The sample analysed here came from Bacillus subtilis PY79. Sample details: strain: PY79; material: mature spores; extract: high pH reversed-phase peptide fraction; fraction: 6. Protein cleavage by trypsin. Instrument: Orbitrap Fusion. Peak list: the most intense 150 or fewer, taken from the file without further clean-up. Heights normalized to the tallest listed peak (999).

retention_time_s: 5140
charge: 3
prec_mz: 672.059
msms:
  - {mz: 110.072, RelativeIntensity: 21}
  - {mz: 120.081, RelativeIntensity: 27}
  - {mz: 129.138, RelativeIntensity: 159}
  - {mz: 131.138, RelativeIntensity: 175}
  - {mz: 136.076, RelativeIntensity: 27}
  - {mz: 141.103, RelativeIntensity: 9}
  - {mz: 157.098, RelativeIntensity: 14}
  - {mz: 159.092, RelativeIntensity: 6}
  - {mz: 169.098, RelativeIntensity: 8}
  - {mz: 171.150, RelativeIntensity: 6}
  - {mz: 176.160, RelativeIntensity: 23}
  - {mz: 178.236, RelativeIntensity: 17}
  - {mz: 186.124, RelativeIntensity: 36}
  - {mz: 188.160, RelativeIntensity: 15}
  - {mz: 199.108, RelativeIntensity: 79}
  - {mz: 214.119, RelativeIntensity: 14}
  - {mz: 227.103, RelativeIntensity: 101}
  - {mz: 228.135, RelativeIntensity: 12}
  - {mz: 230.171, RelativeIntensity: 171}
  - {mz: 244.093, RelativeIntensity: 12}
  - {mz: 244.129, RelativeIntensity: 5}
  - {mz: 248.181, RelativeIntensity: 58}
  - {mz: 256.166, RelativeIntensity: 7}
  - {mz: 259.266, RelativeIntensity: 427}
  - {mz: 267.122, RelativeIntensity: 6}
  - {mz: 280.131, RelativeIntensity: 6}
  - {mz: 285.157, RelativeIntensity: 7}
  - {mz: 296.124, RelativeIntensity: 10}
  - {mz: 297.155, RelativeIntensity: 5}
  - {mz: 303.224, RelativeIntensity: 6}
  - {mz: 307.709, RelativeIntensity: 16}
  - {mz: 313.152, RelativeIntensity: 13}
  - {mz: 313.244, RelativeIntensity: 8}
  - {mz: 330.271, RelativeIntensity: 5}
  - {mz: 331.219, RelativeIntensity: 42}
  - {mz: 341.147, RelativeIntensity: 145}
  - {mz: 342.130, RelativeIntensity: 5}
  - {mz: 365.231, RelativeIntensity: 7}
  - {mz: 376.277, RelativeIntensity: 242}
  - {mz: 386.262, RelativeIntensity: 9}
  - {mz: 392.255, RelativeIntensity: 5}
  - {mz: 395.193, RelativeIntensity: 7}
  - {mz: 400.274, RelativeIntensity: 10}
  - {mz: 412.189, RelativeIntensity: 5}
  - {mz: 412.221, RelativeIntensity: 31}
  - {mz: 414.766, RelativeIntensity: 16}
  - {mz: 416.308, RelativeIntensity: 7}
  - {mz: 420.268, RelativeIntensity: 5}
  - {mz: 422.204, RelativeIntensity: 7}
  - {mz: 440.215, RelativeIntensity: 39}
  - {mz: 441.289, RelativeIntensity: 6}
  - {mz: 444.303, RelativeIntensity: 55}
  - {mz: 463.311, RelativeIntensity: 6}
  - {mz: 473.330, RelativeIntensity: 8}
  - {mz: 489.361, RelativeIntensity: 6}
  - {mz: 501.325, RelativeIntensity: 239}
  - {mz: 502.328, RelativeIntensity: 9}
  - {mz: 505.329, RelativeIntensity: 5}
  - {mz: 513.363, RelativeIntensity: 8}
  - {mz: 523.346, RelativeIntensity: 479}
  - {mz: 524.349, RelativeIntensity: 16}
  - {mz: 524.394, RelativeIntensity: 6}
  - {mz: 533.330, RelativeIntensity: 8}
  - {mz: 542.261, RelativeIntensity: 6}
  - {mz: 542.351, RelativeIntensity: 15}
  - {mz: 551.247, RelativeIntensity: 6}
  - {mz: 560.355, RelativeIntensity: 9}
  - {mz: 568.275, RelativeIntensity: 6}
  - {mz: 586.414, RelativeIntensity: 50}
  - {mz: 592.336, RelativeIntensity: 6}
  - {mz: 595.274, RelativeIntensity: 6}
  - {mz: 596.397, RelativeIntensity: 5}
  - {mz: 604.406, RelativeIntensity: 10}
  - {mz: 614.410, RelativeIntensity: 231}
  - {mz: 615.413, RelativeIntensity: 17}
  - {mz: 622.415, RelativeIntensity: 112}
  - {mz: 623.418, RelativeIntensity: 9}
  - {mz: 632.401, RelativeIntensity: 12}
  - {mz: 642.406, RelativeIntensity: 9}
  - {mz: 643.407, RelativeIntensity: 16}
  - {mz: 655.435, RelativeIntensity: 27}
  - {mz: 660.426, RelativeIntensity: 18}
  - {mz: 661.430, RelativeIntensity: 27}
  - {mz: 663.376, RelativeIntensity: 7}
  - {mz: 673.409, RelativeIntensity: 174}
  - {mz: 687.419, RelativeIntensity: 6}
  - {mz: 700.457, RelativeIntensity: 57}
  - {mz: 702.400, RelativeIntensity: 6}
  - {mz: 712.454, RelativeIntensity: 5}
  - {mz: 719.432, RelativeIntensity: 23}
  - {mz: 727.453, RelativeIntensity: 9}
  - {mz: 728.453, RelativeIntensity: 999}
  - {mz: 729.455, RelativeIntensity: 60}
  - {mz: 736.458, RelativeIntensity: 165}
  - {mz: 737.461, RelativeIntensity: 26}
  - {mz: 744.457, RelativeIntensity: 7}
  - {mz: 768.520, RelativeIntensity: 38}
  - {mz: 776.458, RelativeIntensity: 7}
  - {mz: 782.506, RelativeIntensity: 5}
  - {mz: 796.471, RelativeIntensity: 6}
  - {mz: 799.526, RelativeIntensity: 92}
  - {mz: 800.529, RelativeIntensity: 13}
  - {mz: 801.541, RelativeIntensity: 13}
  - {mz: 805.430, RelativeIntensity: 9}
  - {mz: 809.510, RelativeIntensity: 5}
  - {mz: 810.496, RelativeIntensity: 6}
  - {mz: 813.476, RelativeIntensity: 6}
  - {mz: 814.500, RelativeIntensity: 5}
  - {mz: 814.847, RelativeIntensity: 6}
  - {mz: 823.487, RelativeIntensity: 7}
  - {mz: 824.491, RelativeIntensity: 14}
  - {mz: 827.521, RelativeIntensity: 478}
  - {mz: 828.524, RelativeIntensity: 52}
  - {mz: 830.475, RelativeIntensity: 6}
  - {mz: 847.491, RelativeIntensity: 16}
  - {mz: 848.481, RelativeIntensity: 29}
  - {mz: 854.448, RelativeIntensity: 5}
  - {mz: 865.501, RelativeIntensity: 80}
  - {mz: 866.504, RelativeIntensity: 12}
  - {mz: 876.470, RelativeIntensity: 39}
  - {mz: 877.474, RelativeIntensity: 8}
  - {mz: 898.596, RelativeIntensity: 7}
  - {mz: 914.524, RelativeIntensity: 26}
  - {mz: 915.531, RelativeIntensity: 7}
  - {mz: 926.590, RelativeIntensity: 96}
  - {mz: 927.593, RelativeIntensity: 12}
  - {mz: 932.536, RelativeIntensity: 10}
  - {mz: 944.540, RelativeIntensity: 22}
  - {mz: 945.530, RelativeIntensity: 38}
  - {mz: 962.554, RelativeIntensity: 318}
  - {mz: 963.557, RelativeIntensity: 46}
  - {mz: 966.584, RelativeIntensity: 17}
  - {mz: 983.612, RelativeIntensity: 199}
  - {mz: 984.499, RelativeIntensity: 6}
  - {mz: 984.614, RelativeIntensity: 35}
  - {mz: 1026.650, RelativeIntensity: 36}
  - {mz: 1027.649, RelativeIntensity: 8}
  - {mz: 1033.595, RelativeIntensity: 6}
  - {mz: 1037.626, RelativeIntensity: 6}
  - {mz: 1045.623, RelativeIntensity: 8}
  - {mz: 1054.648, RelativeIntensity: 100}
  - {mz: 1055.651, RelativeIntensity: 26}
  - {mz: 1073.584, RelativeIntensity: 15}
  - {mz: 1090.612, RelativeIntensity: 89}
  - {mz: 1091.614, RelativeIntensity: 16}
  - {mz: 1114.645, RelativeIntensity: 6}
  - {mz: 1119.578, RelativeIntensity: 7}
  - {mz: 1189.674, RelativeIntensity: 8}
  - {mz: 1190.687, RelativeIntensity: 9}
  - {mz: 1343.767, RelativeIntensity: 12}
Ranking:
1. (tmt)-AVLETSTLFYGGGIK(tmt) (0.55)
2. (tmt)-QLRISNQRGNQNK(tmt) (0.05)
The fragments do not clearly separate these candidates.
Ions assigned for the leading candidate:
F immonium	120.081
reporter ion	129.138
reporter ion	131.138
Y immonium	136.076
tag ion	230.171
y1	376.277
b2	400.274
y2	489.361
b3	513.363
b4	642.406
y5-NH3	643.407
y5	660.426
y6	823.487
b6	830.475
y14-H2O^2+	848.481
Probable second peptide in the scan: (tmt)-TLGINVVGAPENVFK(tmt) [z=3] - b2 444.303, b3 501.325, y2 523.346, b4 614.410, y3 622.415, b5 728.453, y4 736.458, b6 827.521, y5 865.501, b7 926.590, y6 962.554, b8 983.612, b9 1054.648, y8 1090.612, y9 1189.674